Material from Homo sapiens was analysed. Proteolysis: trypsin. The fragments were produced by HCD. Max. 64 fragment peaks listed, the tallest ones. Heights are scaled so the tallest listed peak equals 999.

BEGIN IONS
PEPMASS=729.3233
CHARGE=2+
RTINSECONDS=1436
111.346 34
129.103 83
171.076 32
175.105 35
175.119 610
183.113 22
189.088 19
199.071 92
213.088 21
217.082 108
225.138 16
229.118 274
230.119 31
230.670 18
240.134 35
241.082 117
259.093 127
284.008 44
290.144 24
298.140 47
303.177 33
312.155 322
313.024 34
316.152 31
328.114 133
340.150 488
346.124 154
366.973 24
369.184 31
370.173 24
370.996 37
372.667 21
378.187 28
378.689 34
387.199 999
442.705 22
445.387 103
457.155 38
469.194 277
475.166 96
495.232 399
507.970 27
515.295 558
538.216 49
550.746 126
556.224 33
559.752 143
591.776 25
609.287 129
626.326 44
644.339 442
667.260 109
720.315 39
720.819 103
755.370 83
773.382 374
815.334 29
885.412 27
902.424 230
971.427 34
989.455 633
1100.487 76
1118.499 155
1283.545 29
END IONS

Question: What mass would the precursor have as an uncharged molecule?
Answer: Taking the proton mass 1.00728 off the m/z and then multiplying by 2 gives 1456.632 Da.

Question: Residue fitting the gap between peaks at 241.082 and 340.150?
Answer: The interval measures 99.068 and matches valine (V), residue mass 99.068.

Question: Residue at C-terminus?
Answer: Arginine, R.

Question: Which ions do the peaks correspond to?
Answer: y1 +R at 175.119, y2 +D at 290.144, y3 +P at 387.199, y4 +K at 515.295, y5 +E at 644.339, y6 +E at 773.382, y7 +E at 902.424, y8 +S at 989.455, y8++ at 495.232, y9 +E at 1118.499, y9++ at 559.752, y10++ +V at 609.287, b2 +[Gln->pyro-Glu]-QE at 241.082, b3 +V at 340.150, b4 +E at 469.194, b5 +S at 556.224, y3-NH3 at 370.173, y5-H2O at 626.326, y6-H2O at 755.370, y6-H2O++ at 378.187, y7-H2O++ at 442.705, y9-H2O at 1100.487, y9-H2O++ at 550.746, b5-H2O at 538.216, b6-H2O at 667.260, a2 at 213.088, a3 at 312.155, precursor-H2O++ at 720.315, precursor-NH3++ at 720.819, internal-ES-CO at 189.088, internal-ES-H2O at 199.071, internal-ES at 217.082, internal-EV at 229.118, internal-EE at 259.093, internal-VES-H2O at 298.140, internal-VES at 316.152, internal-ESE-H2O at 328.114, internal-ESE at 346.124, internal-ESEE at 475.166

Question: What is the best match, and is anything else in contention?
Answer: [Gln->pyro-Glu]-QEVESEEEKPDR
Conf.: almost certain, 99%
Close rivals: none